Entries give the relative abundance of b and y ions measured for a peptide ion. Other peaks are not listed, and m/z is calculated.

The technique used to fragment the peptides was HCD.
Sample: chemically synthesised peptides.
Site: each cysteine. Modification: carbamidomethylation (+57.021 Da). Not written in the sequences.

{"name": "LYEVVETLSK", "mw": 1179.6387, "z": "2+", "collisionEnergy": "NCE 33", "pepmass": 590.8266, "Mz": [147.113,234.145,277.155,338.697,347.229,406.197,448.277,505.266,577.319,676.388,775.456,904.499,1067.562], "relInt": [5,16,49,2,13,22,28,2,31,49,53,100,27], "ion": ["y1","y2","b2","y6++","y3","b3","y4","b4","y5","y6","y7","y8","y9"]}

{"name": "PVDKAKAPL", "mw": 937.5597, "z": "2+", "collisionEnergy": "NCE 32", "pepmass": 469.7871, "Mz": [132.102,197.128,229.155,300.192,312.155,314.213,320.195,355.713,371.727,404.240,421.261,428.287,440.250,499.324,511.287,627.419,639.382,710.420,742.446,841.514], "relInt": [1,18,100,12,14,2,1,4,5,12,11,6,9,8,13,9,8,28,27,9], "ion": ["y1","b2","y2","y3","b3","y6++","b6++","b7++","y7++","b8++","y8++","y4","b4","y5","b5","y6","b6","b7","y7","y8"]}

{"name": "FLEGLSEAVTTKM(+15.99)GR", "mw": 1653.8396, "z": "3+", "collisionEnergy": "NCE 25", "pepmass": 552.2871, "Mz": [261.160,390.202,440.239,447.224,504.761,548.277,604.819,608.318,633.330,697.851,709.366,754.393,808.435,879.472], "relInt": [21,3,2,1,3,14,5,1,35,100,5,11,2,2], "ion": ["b2","b3","y8++","b4","y9++","y10++","y11++","y5","y12++","y13++","y6","y14++","y7","y8"]}

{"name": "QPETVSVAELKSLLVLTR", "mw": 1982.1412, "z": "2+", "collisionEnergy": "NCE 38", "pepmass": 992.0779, "Mz": [175.119,226.119,276.167,355.161,389.251,488.319,601.403,714.487,714.943,801.519,929.614,1042.698,1171.741,1242.778,1341.846,1428.878,1527.947,1628.995,1758.037], "relInt": [32,13,11,9,18,17,17,14,5,46,41,52,42,100,31,92,16,5,9], "ion": ["y1","b2","y2","b3","y3","y4","y5","y6","y13++","y7","y8","y9","y10","y11","y12","y13","y14","y15","y16"]}

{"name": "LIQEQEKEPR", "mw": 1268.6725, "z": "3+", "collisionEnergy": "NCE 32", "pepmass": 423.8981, "Mz": [175.119,227.175,265.158,272.172,393.709,401.214,458.230,522.259,529.309,578.801,658.352,786.410,915.453,1043.512], "relInt": [8,7,1,100,3,13,7,17,19,13,15,16,13,1], "ion": ["y1","b2","y4++","y2","y6++","y3","y7++","y8++","y4","y9++","y5","y6","y7","y8"]}

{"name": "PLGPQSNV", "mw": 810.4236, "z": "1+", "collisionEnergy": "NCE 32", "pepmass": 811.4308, "Mz": [211.144,268.166,319.161,365.218,447.220,493.277,544.273,580.309,601.294,694.352,714.378], "relInt": [10,26,7,9,7,43,100,28,76,75,16], "ion": ["b2","b3","y3","b4","y4","b5","y5","b6","y6","b7","y7"]}

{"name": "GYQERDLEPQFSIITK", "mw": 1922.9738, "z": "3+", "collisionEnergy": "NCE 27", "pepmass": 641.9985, "Mz": [147.113,221.092,248.160,349.151,361.245,431.706,467.274,474.329,496.228,544.754,561.361,608.783,634.294,682.318,708.429,723.901,749.321,788.422,836.488,852.452,862.405,933.540,991.448,1062.583], "relInt": [3,6,7,2,4,2,100,2,5,3,9,3,2,2,25,1,6,6,8,12,13,41,61,2], "ion": ["y1","b2","y2","b3","y3","b7++","y8++","y4","b8++","b9++","y5","b10++","b5","b11++","y6","y12++","b6","y13++","y7","y14++","b7","y8","b8","y9"]}

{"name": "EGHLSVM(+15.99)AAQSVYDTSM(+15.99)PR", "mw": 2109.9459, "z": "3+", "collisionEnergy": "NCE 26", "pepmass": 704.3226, "Mz": [272.172,324.130,385.679,419.207,421.197,437.214,443.192,456.716,506.239,520.745,524.246,564.261,600.272,607.287,613.795,623.315,695.327,722.314,770.350,794.361,803.364,841.387,885.377,894.419,912.424,984.445,1040.483,1071.478,1127.515,1199.536,1226.583], "relInt": [16,4,7,6,26,2,6,23,13,19,1,22,4,20,2,6,9,36,9,2,2,15,100,2,25,16,7,19,4,9,4], "ion": ["y2","b3","b7++","y3","b8++","b4","y7++","b9++","y4","b10++","b5","b11++","y10++","y5","b12++","b6","b13++","y6","b7","y14++","b15++","b8","y7","y16++","b9","y8","b10","y9","b11","y10","b12"]}

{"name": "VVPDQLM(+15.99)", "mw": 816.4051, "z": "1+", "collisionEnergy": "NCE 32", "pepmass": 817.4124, "Mz": [166.053,279.137,407.196,619.276,652.366,718.344], "relInt": [9,12,7,100,4,4], "ion": ["y1","y2","y3","y5","b6","y6"]}